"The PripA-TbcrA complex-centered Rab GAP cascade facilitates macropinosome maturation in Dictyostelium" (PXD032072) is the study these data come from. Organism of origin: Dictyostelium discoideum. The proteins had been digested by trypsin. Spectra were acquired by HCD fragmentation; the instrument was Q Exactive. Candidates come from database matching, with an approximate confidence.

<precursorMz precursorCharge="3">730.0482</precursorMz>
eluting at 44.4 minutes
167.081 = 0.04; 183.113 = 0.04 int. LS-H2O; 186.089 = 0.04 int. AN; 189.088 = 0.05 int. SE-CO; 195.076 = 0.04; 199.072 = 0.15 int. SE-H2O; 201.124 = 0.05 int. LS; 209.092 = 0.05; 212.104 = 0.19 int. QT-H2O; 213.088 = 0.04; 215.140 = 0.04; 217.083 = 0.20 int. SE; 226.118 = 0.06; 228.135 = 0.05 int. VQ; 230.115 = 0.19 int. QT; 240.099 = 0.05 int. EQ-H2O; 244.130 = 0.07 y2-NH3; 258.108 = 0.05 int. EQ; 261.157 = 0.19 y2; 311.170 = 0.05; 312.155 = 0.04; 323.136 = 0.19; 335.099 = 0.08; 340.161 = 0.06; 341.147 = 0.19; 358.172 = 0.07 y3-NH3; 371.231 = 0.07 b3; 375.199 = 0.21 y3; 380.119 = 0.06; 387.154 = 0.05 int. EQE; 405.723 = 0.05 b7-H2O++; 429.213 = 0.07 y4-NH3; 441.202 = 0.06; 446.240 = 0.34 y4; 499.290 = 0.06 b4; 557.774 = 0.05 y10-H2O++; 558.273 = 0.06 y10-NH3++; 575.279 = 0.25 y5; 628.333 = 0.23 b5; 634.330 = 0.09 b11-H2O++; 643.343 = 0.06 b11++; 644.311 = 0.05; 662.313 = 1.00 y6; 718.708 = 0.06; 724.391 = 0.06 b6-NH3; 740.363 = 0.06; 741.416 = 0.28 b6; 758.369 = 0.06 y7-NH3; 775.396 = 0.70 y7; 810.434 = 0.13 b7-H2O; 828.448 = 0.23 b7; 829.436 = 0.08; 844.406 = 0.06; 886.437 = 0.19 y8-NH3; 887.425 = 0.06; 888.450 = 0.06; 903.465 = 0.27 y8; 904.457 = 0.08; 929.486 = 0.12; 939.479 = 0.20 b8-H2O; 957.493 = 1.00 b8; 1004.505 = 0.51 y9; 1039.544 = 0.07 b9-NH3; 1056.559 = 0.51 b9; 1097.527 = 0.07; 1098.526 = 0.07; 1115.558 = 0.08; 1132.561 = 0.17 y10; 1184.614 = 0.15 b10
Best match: KLEQELSEVQTQLSEANNK - confident
Molecular formula: C91H154N26O36 | Calculated monoisotopic mass: 2187.1019 Da | Explained intensity: 82% | Bonds covered: 15 of 18 | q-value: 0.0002 | From protein: Myosin-2 heavy chain (mhcA, P08799) | Protein positions: 1231-1249 | Taxon: Dictyostelium discoideum | Observed mass: 2187.123 Da | Order taken from the database: K1-E3, N18-K19